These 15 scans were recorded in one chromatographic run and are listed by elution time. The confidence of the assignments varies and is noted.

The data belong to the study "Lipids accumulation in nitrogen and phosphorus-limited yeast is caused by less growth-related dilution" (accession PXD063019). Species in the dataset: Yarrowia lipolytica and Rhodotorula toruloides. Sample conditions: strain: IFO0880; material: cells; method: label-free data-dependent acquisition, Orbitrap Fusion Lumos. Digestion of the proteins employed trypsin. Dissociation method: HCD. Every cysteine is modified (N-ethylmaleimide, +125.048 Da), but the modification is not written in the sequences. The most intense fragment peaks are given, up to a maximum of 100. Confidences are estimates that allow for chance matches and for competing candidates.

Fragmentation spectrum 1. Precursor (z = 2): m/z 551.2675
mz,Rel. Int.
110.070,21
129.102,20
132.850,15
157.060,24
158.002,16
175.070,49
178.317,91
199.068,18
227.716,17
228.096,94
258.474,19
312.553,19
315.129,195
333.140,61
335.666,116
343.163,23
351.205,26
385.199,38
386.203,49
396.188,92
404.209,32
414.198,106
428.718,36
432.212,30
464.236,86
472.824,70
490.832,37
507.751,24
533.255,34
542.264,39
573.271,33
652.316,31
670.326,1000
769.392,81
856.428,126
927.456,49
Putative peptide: SSASVPSHSSR (firm)
Residues whose order the peaks leave open: S7-R11
Ions assigned: 110.070 H immonium | 157.060 b2-H2O | 175.070 b2 | 228.096 b3-H2O | 315.129 b4-H2O | 333.140 b4 | 335.666 y6^2+ | 385.199 y7^2+ | 414.198 b5-H2O | 428.718 y8^2+ | 432.212 b5 | 464.236 y9^2+ | 507.751 y10^2+ | 542.264 prec-H2O^2+ | 573.271 y5 | 652.316 y6-H2O | 670.326 y6 | 769.392 y7 | 856.428 y8 | 927.456 y9

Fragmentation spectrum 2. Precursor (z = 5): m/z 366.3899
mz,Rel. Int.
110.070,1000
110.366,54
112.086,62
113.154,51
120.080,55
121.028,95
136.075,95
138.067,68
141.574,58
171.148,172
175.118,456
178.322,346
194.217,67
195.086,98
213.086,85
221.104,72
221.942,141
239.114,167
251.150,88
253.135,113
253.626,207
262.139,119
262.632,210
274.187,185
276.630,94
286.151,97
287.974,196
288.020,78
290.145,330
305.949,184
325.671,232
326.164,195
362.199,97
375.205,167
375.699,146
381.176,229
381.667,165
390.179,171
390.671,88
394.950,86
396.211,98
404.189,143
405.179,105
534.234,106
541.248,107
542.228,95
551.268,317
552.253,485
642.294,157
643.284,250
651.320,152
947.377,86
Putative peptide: ERQ[Deamidated]HVVVSLHTHNDR (good)
Residues whose order the peaks leave open: E1-R2, Q3-H4, V7-L9
Ions assigned: 110.070 H immonium | 112.086 R-NH3 immonium | 175.118 y1 | 221.104 int. HT-H2O | 239.114 int. HT | 251.150 int. LH | 276.630 b4^2+ | 286.151 b2 | 290.145 y2 | 326.164 b5^2+ | 375.699 b6^2+ | 381.176 y6-H2O^2+ | 381.667 y6-NH3^2+ | 390.179 y6^2+ | 396.211 b10^3+ | 404.189 y3 | 534.234 b4-H2O | 541.248 y4 | 552.253 b4 | 642.294 y5 | 651.320 b5

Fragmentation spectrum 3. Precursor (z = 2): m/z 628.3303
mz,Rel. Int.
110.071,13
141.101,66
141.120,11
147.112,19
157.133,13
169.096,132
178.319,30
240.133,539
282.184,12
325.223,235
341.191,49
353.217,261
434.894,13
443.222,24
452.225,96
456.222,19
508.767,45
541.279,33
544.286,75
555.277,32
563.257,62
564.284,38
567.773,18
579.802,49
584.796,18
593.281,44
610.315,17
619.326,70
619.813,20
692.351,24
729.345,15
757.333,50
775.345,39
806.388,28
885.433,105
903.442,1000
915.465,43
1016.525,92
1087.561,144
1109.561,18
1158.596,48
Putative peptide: PAALPNVHDGHK (firm)
Residues whose order the peaks leave open: G10-H11
Ions assigned: 110.071 H immonium | 141.101 a2 | 147.112 y1 | 169.096 b2 | 240.133 b3 | 325.223 a4 | 341.191 y3 | 353.217 b4 | 443.222 y8-H2O^2+ | 452.225 y8^2+ | 456.222 y4 | 508.767 y9^2+ | 544.286 y10^2+ | 555.277 b11^2+ | 563.257 int. PNVHD | 579.802 y11^2+ | 593.281 y5 | 619.326 prec-H2O^2+ | 619.813 prec-NH3^2+ | 692.351 y6 | 806.388 y7 | 885.433 y8-H2O | 903.442 y8 | 915.465 b9 | 1016.525 y9 | 1087.561 y10 | 1158.596 y11

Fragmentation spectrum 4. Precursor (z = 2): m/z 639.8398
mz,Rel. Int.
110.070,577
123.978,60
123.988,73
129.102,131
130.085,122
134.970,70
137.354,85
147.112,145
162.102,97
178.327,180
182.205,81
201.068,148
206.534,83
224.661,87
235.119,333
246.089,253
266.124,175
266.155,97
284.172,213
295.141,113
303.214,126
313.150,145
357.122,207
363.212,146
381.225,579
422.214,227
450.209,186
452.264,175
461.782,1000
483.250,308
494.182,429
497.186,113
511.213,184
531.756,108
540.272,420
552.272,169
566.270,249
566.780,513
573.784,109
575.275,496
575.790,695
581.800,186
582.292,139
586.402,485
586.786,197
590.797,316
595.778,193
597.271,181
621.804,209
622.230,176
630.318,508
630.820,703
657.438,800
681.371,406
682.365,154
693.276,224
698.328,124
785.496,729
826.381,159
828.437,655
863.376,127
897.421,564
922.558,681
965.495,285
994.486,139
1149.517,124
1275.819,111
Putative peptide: CQHQAGLIRK (firm)
Residues whose order the peaks leave open: C1-Q2, G6-L7
Ions assigned: 110.070 H immonium | 129.102 y1-H2O | 130.085 y1-NH3 | 147.112 y1 | 201.068 a1 | 303.214 y2 | 357.122 b2 | 461.782 y8^2+ | 494.182 b3 | 566.780 b9^2+ | 586.402 y5 | 622.230 b4 | 657.438 y6 | 693.276 b5 | 785.496 y7 | 863.376 b7 | 922.558 y8

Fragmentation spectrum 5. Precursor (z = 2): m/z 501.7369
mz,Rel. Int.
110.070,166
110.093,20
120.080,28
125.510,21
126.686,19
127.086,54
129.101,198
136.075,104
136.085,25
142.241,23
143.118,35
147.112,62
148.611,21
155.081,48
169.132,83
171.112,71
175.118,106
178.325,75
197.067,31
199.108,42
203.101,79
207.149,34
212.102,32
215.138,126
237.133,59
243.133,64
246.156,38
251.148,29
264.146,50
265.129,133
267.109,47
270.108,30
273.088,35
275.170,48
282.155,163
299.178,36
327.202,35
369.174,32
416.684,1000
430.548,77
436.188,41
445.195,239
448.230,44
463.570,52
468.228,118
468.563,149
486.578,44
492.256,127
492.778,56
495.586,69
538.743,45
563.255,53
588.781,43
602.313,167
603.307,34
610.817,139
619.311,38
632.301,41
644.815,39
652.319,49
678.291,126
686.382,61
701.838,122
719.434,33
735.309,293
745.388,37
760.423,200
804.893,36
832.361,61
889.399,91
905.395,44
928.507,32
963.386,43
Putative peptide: LGPGN[Deamidated]DMAAR (firm)
Residues whose order the peaks leave open: M7-A8
Ions assigned: 143.118 a2 | 171.112 b2 | 175.118 y1 | 212.102 int. GPG | 246.156 y2 | 270.108 int. PGN[Deamidated] | 416.684 y8^2+ | 436.188 y9-H2O^2+ | 445.195 y9^2+ | 448.230 y4 | 563.255 y5 | 678.291 y6 | 735.309 y7 | 832.361 y8 | 889.399 y9

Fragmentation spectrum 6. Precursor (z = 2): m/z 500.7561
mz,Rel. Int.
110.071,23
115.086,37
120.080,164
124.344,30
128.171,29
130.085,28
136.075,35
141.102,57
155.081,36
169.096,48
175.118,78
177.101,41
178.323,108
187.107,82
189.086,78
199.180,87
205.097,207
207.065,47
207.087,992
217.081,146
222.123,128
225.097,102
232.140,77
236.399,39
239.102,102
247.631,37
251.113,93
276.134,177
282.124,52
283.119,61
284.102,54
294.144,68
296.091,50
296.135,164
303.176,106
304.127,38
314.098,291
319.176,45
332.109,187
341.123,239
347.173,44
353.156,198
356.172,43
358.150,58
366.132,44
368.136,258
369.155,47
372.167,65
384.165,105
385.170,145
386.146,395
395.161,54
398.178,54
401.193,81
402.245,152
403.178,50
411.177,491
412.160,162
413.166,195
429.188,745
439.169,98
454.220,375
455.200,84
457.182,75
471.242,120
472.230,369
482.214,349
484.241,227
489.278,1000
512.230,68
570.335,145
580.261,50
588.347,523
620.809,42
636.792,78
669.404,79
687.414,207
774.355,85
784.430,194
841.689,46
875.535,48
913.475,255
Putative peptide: SED[Dehydrated]VVSVAGR (good)
Residues whose order the peaks leave open: none
Ions assigned: 175.118 y1 | 189.086 a2 | 217.081 b2 | 232.140 y2 | 303.176 y3 | 314.098 b3 | 385.170 a4 | 402.245 y4 | 413.166 b4 | 484.241 a5 | 489.278 y5 | 512.230 b5 | 570.335 y6-H2O | 588.347 y6 | 669.404 y7-H2O | 687.414 y7 | 784.430 y8 | 913.475 y9

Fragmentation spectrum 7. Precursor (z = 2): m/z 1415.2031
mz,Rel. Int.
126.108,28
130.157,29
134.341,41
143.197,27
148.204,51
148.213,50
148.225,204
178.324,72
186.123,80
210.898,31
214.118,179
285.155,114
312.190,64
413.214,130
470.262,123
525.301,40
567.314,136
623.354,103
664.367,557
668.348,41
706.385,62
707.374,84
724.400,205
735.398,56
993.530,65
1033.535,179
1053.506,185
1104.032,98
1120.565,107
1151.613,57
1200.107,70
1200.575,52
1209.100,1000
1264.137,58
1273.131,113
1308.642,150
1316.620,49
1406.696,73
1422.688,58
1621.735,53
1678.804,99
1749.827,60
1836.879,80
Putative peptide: NVAQPLTPTASAGAQNSTSPSNAPPPPEK (firm)
Residues whose order the peaks leave open: N1-V2, P5-L6, P8-A10, G13-Q15, S17-T18, P20-N22, P26-K29
Ions assigned: 186.123 a2 | 214.118 b2 | 285.155 b3 | 312.190 int. PLT | 413.214 b4 | 470.262 y4 | 567.314 y5 | 623.354 b6 | 664.367 y6 | 706.385 b7-H2O | 707.374 b7-NH3 | 724.400 b7 | 735.398 y7 | 993.530 b10 | 1033.535 y10 | 1053.506 y22^2+ | 1104.032 y23^2+ | 1120.565 y11 | 1151.613 b12 | 1200.107 y25-H2O^2+ | 1200.575 y25-NH3^2+ | 1209.100 y25^2+ | 1264.137 y26-H2O^2+ | 1273.131 y26^2+ | 1308.642 y13 | 1406.696 prec-NH3^2+ | 1422.688 y14 | 1678.804 y17 | 1749.827 y18 | 1836.879 y19

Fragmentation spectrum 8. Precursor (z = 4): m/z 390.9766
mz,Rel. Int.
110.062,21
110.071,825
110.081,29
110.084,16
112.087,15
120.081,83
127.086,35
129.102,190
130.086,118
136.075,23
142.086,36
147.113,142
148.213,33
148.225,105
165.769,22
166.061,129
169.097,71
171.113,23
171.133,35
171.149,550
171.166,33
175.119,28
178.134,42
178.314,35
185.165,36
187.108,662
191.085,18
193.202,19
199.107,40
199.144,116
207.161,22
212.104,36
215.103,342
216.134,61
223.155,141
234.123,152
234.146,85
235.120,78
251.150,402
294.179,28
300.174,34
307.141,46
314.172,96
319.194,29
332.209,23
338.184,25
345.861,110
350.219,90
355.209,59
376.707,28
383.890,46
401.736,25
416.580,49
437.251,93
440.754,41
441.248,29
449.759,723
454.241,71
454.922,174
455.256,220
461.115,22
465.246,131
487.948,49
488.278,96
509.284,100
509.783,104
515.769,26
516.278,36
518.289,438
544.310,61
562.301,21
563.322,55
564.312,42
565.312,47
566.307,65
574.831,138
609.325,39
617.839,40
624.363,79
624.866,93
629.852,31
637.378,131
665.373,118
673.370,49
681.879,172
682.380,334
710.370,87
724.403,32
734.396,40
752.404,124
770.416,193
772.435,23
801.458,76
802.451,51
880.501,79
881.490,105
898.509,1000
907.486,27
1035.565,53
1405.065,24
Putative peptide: VVDVLHPTRPNVSK (firm)
Residues whose order the peaks leave open: T8-R9, P10-V12
Ions assigned: 110.071 H immonium | 112.087 R-NH3 immonium | 129.102 y1-H2O | 130.086 y1-NH3 | 147.113 y1 | 169.097 int. VS-H2O | 171.113 int. PT-CO | 171.149 a2 | 187.108 int. VS | 199.107 int. PT | 199.144 b2 | 212.104 int. PN | 215.103 int. VD | 216.134 y2-H2O | 223.155 int. LH-CO | 234.146 y2 | 235.120 int. HP | 251.150 int. LH | 300.174 y8^3+ | 314.172 b3 | 345.861 y9^3+ | 350.219 int. VLH | 355.209 int. PTR | 416.580 y11^3+ | 440.754 y8-H2O^2+ | 441.248 y8-NH3^2+ | 449.759 y8^2+ | 454.922 y12^3+ | 455.256 y12^3+ isotope | 465.246 int. DVLH | 487.948 y13^3+ | 509.284 y9-H2O^2+ | 509.783 y9-H2O^2+ isotope | 518.289 y9^2+ | 544.310 y5 | 566.307 int. PTRPN | 574.831 y10^2+ | 624.363 y11^2+ | 624.866 y11^2+ isotope | 665.373 int. PTRPNV | 673.370 y12-NH3^2+ | 681.879 y12^2+ | 801.458 y7 | 880.501 y8-H2O | 881.490 y8-NH3 | 898.509 y8 | 1035.565 y9

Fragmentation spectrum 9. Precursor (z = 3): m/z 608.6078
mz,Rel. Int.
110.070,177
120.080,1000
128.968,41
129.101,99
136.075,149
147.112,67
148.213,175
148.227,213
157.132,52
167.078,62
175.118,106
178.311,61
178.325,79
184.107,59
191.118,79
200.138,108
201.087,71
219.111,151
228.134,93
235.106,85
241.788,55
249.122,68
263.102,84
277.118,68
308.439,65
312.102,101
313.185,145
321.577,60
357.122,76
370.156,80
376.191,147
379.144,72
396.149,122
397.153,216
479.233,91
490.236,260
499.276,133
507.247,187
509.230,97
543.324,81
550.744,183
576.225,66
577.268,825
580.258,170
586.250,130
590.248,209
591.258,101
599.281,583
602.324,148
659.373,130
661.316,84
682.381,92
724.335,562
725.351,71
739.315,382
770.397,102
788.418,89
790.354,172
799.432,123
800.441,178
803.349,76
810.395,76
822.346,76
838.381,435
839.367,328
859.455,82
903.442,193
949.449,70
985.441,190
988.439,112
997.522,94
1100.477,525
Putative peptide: FAEHTH[Oxidation]VFDFSNNSR (tentative) or FAEH[Oxidation]THVFDFSNNSR (speculative)
The site of the modification is ambiguous.
Ions assigned for the first candidate: 110.070 H immonium | 120.080 F immonium | 175.118 y1 | 191.118 a2 | 201.087 int. AE | 219.111 b2 | 235.106 int. FS | 263.102 int. FD | 370.156 b6^2+ | 376.191 y3 | 490.236 y4 | 550.744 b9^2+ | 577.268 y5 | 724.335 y6 | 739.315 b6 | 803.349 y13^2+ | 822.346 y7-NH3 | 838.381 b7 | 839.367 y7 | 985.441 b8 | 1100.477 b9

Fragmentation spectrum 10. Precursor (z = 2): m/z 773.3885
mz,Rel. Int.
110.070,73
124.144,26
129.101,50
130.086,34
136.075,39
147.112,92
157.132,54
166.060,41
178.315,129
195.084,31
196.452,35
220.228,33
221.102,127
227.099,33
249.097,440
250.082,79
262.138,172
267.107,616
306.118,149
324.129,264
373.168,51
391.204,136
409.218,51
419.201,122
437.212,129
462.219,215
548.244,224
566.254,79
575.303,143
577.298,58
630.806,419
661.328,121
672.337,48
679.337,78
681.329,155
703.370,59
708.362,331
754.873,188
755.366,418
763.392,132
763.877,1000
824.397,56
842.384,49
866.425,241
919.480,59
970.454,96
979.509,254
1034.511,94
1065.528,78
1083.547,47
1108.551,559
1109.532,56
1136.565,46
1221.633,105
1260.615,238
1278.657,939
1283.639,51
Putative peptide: EHGIELYQLAEDK isolated at M+1 (good)
Residues whose order the peaks leave open: A10-E11
Ions assigned: 110.070 H immonium | 129.101 y1-H2O | 130.086 y1-NH3 | 136.075 Y immonium | 147.112 y1 | 249.097 b2-H2O | 262.138 y2 | 267.107 b2 | 306.118 b3-H2O | 324.129 b3 | 373.168 y3-H2O | 409.218 a4 | 419.201 b4-H2O | 437.212 b4 | 462.219 y4 | 548.244 b5-H2O | 566.254 b5 | 575.303 y5 | 661.328 b6-H2O | 679.337 b6 | 703.370 y6 | 708.362 y12^2+ | 763.877 prec-H2O^2+ | 824.397 b7-H2O | 866.425 y7 | 970.454 b8 | 979.509 y8 | 1065.528 b9-H2O | 1083.547 b9 | 1108.551 y9 | 1136.565 b10-H2O | 1221.633 y10 | 1278.657 y11 | 1283.639 b11

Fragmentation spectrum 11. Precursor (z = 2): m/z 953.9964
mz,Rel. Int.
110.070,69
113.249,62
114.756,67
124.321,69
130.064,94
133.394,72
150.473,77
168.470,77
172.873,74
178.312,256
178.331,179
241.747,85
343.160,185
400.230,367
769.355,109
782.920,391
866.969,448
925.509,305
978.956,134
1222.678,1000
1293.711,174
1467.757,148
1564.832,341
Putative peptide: SSPAPSSAPSLPSDLIPGAR (good)
Residues whose order the peaks leave open: P3-A4, P5-S7, P9-L11, P12-I16, P17-R20
Ions assigned: 343.160 b4 | 400.230 y4 | 782.920 y16^2+ | 866.969 y18^2+ | 925.509 y9 | 1222.678 y12 | 1293.711 y13 | 1564.832 y16

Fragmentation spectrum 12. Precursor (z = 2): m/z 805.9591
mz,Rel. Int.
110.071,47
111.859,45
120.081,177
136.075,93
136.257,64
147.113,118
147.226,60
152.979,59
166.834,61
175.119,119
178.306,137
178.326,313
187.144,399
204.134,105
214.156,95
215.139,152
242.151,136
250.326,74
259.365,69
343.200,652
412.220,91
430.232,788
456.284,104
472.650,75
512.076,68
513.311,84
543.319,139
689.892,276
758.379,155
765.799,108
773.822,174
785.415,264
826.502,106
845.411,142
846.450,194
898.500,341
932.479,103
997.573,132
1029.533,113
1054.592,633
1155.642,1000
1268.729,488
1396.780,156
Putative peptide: TIQITGVINQLPEGK (firm)
Residues whose order the peaks leave open: T1-I2, N9-Q10, P12-E13
Ions assigned: 147.113 y1 | 187.144 a2 | 204.134 y2 | 214.156 int. IQ-CO | 215.139 b2 | 242.151 int. IQ | 343.200 b3 | 412.220 y4-H2O | 430.232 y4 | 456.284 b4 | 543.319 y5 | 689.892 y13-H2O^2+ | 785.415 y7 | 826.502 b8 | 898.500 y8 | 997.573 y9 | 1054.592 y10 | 1155.642 y11 | 1268.729 y12 | 1396.780 y13

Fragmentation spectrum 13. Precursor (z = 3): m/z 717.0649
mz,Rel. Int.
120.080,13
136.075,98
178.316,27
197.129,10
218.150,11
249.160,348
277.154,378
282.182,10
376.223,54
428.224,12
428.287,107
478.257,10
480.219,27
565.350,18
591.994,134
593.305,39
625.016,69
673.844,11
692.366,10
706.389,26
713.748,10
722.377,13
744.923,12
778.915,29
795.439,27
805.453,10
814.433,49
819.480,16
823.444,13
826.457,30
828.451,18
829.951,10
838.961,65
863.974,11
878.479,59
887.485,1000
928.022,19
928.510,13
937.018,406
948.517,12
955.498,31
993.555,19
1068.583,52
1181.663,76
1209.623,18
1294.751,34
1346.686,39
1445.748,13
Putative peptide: YIVPSTGHIILENFHPLAK (firm)
Residues whose order the peaks leave open: G7-H8, N13-F14, P16-L17, A18-K19
Ions assigned: 120.080 F immonium | 136.075 Y immonium | 197.129 int. VP | 218.150 y2 | 249.160 a2 | 277.154 b2 | 282.182 int. PLA | 376.223 b3 | 428.224 b8^2+ | 428.287 y4 | 478.257 y8^2+ | 480.219 int. PSTGH | 565.350 y5 | 591.994 y16^3+ | 593.305 int. PSTGHI | 625.016 y17^3+ | 744.923 y13^2+ | 795.439 y14^2+ | 826.457 y7 | 829.951 y15-H2O^2+ | 838.961 y15^2+ | 878.479 y16-H2O^2+ | 887.485 y16^2+ | 928.022 y17-H2O^2+ | 928.510 y17-NH3^2+ | 937.018 y17^2+ | 955.498 y8 | 993.555 y18^2+ | 1068.583 y9 | 1181.663 y10 | 1294.751 y11

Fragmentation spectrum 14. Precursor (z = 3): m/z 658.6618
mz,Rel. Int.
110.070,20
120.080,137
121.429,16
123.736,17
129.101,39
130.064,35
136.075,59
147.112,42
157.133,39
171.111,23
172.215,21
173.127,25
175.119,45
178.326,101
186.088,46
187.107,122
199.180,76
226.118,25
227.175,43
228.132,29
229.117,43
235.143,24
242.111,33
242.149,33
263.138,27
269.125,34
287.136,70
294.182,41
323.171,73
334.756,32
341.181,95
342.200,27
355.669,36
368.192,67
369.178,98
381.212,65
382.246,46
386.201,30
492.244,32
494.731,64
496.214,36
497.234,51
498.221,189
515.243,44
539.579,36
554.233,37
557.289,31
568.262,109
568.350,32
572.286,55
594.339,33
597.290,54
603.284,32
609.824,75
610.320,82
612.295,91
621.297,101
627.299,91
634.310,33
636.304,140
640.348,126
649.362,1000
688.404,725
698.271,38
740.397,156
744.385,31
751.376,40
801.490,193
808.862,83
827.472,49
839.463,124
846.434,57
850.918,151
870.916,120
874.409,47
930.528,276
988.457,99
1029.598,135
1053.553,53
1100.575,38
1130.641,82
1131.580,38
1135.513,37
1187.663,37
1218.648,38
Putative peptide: HYSIASSQNFVGDSVHLL (good)
Residues whose order the peaks leave open: H1-A5, S6-Q8, G12-D13, S14-V15, H16-L18
Ions assigned: 110.070 H immonium | 120.080 F immonium | 136.075 Y immonium | 227.175 y2-H2O | 382.246 y3 | 494.731 b9^2+ | 568.262 b10^2+ | 568.350 y5 | 572.286 b5 | 740.397 y7 | 839.463 y8 | 874.409 b8 | 988.457 b9 | 1100.575 y10 | 1135.513 b10

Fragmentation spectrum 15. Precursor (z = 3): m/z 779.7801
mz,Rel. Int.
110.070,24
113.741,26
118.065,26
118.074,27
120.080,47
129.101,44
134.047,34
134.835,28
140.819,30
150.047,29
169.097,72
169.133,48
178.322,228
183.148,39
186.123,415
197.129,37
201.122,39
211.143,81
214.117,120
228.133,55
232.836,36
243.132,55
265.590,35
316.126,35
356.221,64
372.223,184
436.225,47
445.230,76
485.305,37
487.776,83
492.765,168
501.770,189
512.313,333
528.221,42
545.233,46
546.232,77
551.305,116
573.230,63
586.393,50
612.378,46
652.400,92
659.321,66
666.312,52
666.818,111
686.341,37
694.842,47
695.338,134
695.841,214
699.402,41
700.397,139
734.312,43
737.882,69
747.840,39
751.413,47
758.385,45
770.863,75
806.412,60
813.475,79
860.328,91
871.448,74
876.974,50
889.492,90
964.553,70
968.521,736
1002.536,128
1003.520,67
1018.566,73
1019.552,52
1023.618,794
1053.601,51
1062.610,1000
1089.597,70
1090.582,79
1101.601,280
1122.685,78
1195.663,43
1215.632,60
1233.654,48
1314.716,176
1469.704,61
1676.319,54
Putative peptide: NVPVVGGHSGPTIVPLLSQLPAGK (good)
Residues whose order the peaks leave open: N1-V2, P3-V4, V5-I13, P15-L16, S18-Q19, P21-K24
Ions assigned: 110.070 H immonium | 129.101 y1-H2O | 169.097 int. PA | 169.133 int. VP-CO | 183.148 int. PL-CO | 186.123 a2 | 197.129 int. VP | 201.122 int. LS | 211.143 int. PL | 214.117 b2 | 372.223 y4 | 485.305 y5 | 512.313 y10^2+ | 652.400 int. PLLSQL | 700.397 y7 | 813.475 y8 | 964.553 y20^2+ | 1023.618 y10 | 1053.601 y22-H2O^2+ | 1062.610 y22^2+ | 1122.685 y11 | 1215.632 b13 | 1314.716 b14